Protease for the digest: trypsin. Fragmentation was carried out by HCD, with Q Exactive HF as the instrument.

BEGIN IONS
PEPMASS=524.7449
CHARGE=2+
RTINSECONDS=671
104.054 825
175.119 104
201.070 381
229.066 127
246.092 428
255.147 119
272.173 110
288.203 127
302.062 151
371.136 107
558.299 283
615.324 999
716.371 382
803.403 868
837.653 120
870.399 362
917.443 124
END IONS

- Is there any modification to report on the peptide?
  Nope.

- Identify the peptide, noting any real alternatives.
  #1 MNSTGGQTPR (very high)

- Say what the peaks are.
  y1 = 175.119 | y2 = 272.173 | y5 = 558.299 | y6 = 615.324 | y7 = 716.371 | y8 = 803.403 | y9 = 917.443 | b2 = 246.092 | y2-NH3 = 255.147 | b2-NH3 = 229.066 | immonium M = 104.054

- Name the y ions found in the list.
  y1, y2, y5, y6, y7, y8 and y9.